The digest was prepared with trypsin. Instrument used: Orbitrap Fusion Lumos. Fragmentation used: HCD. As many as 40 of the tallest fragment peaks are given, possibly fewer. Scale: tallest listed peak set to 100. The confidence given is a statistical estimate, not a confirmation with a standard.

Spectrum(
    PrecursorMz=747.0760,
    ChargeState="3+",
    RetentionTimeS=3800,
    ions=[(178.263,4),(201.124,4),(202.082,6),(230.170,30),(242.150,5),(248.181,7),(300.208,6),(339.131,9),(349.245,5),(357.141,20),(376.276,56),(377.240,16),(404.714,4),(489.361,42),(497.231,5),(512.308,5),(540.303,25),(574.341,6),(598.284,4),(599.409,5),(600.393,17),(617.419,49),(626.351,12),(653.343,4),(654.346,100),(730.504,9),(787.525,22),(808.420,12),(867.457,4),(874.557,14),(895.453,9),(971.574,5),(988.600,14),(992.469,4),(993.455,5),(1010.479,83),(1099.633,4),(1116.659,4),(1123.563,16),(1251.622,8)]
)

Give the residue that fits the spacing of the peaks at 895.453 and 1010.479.
With a residue mass of 115.027, aspartate (D) matches the gap of 115.026.

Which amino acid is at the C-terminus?
K (lysine).

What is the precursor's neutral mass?
2238.206 Da, i.e. (m/z − 1.00728) × 3.

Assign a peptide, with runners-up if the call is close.
[TMT6plex]-FYNPGSDLQNSGIQLK[TMT6plex] (99%)

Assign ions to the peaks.
654.346: b3 | 1010.479: b7 | 376.276: y1 | 617.419: y3 | 489.361: y2 | 230.170: tag ion | 540.303: b2 | 787.525: y5 | 357.141: int PGSD | 600.393: y3-NH3 | 1123.563: b8 | 377.240: b1 | 874.557: y6 | 988.600: y7 | 626.351: a3 | 808.420: b5 | 730.504: y4 | 895.453: b6 | 1251.622: b9 | 202.082: int NS | 971.574: y7-NH3 | 242.150: int LQ | 993.455: b7-NH3 | 349.245: a1 | 599.409: y3-H2O | 512.308: a2 | 867.457: a6 | 598.284: int PGSDLQ | 1116.659: y8 | 1099.633: y8-NH3 | 992.469: b7-H2O